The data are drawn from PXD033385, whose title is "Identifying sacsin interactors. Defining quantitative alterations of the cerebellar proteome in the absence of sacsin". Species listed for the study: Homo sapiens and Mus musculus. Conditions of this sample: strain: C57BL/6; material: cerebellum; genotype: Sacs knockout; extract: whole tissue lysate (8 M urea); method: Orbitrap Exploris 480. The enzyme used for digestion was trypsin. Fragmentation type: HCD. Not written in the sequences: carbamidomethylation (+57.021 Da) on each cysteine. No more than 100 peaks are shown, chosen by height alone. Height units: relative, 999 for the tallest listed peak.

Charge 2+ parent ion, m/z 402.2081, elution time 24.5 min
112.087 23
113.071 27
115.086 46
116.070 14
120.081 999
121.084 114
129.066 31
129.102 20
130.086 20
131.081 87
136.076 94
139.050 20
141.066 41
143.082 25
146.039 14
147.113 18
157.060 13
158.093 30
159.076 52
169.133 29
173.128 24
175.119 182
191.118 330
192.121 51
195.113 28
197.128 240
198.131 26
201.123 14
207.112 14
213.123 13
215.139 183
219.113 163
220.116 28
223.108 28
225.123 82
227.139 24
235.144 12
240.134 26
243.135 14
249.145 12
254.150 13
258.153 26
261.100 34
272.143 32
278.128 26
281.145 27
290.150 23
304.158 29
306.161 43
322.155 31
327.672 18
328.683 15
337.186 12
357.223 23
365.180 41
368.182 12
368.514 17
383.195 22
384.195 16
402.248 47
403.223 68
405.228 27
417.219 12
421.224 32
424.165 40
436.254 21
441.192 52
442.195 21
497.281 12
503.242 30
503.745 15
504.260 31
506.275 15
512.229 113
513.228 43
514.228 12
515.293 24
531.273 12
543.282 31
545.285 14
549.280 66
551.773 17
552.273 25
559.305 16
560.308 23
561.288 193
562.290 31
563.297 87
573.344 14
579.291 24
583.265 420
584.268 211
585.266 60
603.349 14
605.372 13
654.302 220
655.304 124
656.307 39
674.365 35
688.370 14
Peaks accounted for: 175.119 y1 +R, 322.155 y2 +M[Oxidation], 421.224 y3 +V, 504.260 y4 +T[Dehydrated], 561.288 y5 +G, 281.145 y5++, 674.365 y6 +L, 243.135 b2 +EL, 383.195 b4 +GT[Dehydrated], 158.093 y1-NH3, 357.223 y3-CH4SO, 497.281 y5-CH4SO, 249.145 y5-CH4SO++, 272.143 y5-H2O++, 328.683 y6-H2O++, 225.123 b2-H2O, 365.180 b4-H2O, 215.139 a2, 112.087 imm R-NH3, 562.290 y5 isotope
Assignment: ELGT[Dehydrated]VM[Oxidation]R 90%
PTMs: dehydration on T4 and oxidation on M6; Bond coverage: 6 of 6; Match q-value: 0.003